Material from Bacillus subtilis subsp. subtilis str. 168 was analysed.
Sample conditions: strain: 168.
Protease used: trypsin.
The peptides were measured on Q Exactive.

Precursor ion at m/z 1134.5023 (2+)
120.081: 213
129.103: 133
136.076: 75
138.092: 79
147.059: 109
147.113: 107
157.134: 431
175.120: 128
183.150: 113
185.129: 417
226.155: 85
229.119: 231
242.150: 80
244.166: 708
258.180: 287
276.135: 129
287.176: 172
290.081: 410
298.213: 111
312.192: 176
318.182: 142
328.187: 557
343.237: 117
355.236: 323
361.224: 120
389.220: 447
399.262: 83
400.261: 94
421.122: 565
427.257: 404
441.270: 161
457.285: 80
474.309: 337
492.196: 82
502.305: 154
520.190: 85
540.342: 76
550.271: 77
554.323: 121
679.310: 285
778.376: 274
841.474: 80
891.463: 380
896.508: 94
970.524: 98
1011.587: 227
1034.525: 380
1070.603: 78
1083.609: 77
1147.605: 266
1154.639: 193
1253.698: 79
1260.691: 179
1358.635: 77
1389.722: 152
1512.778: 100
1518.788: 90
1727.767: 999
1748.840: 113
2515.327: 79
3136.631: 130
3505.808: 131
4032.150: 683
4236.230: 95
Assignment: C[+71.0371]DMVDDEELLE[+14.0157]LVEM[+15.9949]EVR [0.40]
Neutral mass: 2266.990 Da
Labelled peaks:
120.081: 213 <?>
129.103: 133 <?>
136.076: 75 <?>
138.092: 79 <?>
147.059: 109 <a1>
147.113: 107 <?>
157.134: 431 <?>
175.120: 128 <y1>
183.150: 113 <?>
185.129: 417 <?>
226.155: 85 <?>
229.119: 231 <?>
242.150: 80 <?>
244.166: 708 <?>
258.180: 287 <?>
276.135: 129 <?>
287.176: 172 <?>
290.081: 410 <b2>
298.213: 111 <?>
312.192: 176 <?>
318.182: 142 <?>
328.187: 557 <?>
343.237: 117 <?>
355.236: 323 <?>
361.224: 120 <?>
389.220: 447 <?>
399.262: 83 <?>
400.261: 94 <?>
421.122: 565 <b3>
427.257: 404 <?>
441.270: 161 <?>
457.285: 80 <?>
474.309: 337 <?>
492.196: 82 <a4>
502.305: 154 <?>
520.190: 85 <b4>
540.342: 76 <?>
550.271: 77 <y4>
554.323: 121 <?>
679.310: 285 <y5>
778.376: 274 <y6>
841.474: 80 <?>
891.463: 380 <y7>
896.508: 94 <?>
970.524: 98 <y8-CH4SO>
1011.587: 227 <?>
1034.525: 380 <y8>
1070.603: 78 <?>
1083.609: 77 <y9-CH4SO>
1147.605: 266 <y9>
1154.639: 193 <?>
1253.698: 79 <?>
1260.691: 179 <y10>
1358.635: 77 <?>
1389.722: 152 <y11>
1512.778: 100 <?>
1518.788: 90 <y12>
1727.767: 999 <?>
1748.840: 113 <y14>
2515.327: 79 <?>
3136.631: 130 <?>
3505.808: 131 <?>
4032.150: 683 <?>
4236.230: 95 <?>